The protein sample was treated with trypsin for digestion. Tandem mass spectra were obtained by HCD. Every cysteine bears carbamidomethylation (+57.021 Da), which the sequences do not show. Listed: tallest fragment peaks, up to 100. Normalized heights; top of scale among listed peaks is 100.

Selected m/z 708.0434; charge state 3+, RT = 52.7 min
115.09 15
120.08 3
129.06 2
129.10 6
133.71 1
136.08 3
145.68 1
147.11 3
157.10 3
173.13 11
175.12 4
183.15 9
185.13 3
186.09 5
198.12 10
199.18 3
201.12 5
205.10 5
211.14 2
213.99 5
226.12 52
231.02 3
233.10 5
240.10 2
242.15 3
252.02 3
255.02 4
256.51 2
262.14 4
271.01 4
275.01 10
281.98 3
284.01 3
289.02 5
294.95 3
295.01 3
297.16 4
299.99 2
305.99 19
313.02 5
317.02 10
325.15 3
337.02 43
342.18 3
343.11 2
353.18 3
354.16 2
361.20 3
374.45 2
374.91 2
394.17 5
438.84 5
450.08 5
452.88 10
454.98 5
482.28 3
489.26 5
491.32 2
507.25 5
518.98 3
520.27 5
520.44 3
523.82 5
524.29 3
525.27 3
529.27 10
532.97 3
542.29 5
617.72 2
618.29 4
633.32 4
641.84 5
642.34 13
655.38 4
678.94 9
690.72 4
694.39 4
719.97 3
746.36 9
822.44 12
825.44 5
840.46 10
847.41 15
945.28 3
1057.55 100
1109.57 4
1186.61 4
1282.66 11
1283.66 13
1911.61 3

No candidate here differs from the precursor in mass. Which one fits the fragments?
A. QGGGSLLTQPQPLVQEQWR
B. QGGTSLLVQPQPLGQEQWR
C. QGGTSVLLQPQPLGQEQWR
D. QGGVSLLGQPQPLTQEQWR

It is D, QGGVSLLGQPQPLTQEQWR.

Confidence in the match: 99%
Assigned peaks: {"y1+": 175.12, "b2+": 186.09, "b4-NH3+": 325.15, "b4+": 342.18, "y2+": 361.20, "y3+": 489.26, "y8-H2O++": 520.27, "b6-H2O+": 524.29, "b6-NH3+": 525.27, "y8++": 529.27, "b6+": 542.29, "y4+": 618.29, "y10-NH3++": 633.32, "y10++": 641.84, "b7+": 655.38, "b8-H2O+": 694.39, "y5+": 746.36, "b9-H2O+": 822.44, "b9+": 840.46, "y6+": 847.41, "y8+": 1057.55, "y10+": 1282.66, "y10+ isotope": 1283.66}